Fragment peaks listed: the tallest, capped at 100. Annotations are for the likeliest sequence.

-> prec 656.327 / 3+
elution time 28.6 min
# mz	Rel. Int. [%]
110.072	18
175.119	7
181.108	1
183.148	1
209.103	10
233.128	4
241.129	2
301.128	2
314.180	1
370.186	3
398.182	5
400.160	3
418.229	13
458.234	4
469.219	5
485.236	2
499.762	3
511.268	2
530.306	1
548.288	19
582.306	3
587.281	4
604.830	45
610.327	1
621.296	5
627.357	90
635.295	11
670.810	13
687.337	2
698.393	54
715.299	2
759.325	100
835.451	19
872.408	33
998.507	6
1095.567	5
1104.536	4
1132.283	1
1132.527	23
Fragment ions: 175.119 [y1] | 530.306 [y4] | 627.357 [y5] | 314.180 [y5^2+] | 698.393 [y6] | 835.451 [y7] | 418.229 [y7^2+] | 998.507 [y8] | 499.762 [y8^2+] | 1095.567 [y9] | 548.288 [y9^2+] | 604.830 [y10^2+] | 458.234 [b4] | 587.281 [b5] | 759.325 [b7] | 872.408 [b8] | 485.236 [b9^2+] | 1132.527 [b10] | 635.295 [b11^2+] | 670.810 [b12^2+] | 610.327 [y5-17] | 241.129 [b2-17] | 1104.536 [a10] | 181.108 [internal-HA-28] | 209.103 [internal-HA] | 301.128 [internal-YH] | 398.182 [internal-PYH] | 469.219 [internal-PYHA] | 511.268 [internal-IPYH] | 110.072 [imm H]
Sequence: TRAEEGDIPYHAPQQVR
ID confidence: almost certain
Elemental formula: C84H131N27O28; Calculated mass: 1965.9657 Da; Cleavages seen: 10 of 16; Protein match: IQ domain-containing protein N (IQCN, Q9H0B3); Order not fixed by the main ion series: T1-E4, G6-D7, Q14-V16

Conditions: Source species: Homo sapiens. Protein digestion was performed with trypsin. Fragmentation by HCD.